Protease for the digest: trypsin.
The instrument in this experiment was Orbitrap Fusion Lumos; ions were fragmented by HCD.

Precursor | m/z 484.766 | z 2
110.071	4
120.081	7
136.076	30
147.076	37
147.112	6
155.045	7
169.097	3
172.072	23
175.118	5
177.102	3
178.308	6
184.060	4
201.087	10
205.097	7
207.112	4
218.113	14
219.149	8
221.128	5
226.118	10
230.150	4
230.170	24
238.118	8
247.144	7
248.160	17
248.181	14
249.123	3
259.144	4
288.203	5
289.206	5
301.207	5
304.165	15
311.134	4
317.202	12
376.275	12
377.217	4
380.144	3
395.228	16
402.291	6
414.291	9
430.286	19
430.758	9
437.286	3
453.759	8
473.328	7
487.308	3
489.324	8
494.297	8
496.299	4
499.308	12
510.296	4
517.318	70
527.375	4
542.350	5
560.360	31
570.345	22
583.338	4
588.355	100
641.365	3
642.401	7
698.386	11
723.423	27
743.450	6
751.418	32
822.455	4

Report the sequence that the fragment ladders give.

From precursor m/z 484.766 and charge 2+, the neutral mass comes to 967.517 Da.

b-ion ladder, read starting at the N-terminus, from a single proton (1.007):
b1 317.202: +316.195 = S with the terminal +229.16
b2 430.286: +113.084 = L/I
b3 517.318: +87.032 = S
b4 588.355: +71.037 = A
b5 751.418: +163.063 = Y
b6 822.455: +71.037 = A
How far from the last b ion to MH+ minus water? 128.06 = Q

The peptide assignment is (tmt)-SLSAYAQ, for which the calculated mass is 967.518 Da. The mass differences alone cannot distinguish L from I.

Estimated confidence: 0.98
Assignments:
147.076 y1
218.113 y2
317.202 b1
430.286 b2
517.318 b3
588.355 b4
751.418 b5
822.455 b6
201.087 y2-17
499.308 b3-18
570.345 b4-18
289.206 a1
402.291 a2
489.324 a3
560.360 a4
723.423 a5
136.076 Imm-Y
230.170 intact tag